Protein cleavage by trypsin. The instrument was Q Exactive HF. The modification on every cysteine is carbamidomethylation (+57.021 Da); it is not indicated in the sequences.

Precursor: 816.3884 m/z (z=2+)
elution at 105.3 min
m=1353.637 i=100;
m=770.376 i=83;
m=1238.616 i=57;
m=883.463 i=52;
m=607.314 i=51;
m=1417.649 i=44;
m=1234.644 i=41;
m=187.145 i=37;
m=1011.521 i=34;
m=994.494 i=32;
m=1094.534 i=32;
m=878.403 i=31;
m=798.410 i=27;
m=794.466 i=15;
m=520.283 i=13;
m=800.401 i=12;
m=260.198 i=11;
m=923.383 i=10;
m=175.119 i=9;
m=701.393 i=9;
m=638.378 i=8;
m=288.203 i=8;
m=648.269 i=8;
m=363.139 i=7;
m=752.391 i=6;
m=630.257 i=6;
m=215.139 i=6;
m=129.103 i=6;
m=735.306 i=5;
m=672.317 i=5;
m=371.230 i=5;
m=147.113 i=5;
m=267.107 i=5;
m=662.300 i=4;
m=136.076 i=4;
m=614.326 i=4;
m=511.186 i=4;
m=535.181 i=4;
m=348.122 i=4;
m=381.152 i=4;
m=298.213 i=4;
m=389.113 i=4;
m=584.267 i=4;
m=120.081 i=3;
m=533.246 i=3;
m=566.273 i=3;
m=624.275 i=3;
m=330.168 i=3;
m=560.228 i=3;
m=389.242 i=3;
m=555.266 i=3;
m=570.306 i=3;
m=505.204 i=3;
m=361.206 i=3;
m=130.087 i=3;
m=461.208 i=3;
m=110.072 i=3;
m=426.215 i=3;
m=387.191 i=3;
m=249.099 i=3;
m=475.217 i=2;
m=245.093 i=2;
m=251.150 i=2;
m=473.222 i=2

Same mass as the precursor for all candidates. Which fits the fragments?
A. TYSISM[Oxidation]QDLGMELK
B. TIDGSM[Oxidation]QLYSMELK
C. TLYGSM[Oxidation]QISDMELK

B - TIDGSM[Oxidation]QLYSMELK. The counts of b and y ions that match are 5 for A, 12 for B and 6 for C.

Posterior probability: 99%
Interpreted peaks: y1 = 147.113; y2 = 260.198; y3 = 389.242; y4 = 520.283; y5 = 607.314; y6 = 770.376; y7 = 883.463; y8 = 1011.521; y12 = 1417.649; b2 = 215.139; b3 = 330.168; b4 = 387.191; y1-H2O = 129.103; y1-NH3 = 130.087; y3-H2O = 371.230; y8-NH3 = 994.494; y11-CH4SO = 1238.616; y12-CH4SO = 1353.637; a2 = 187.145; int. SME = 348.122; int. SMEL = 461.208; int. YSME = 511.186; immonium Y = 136.076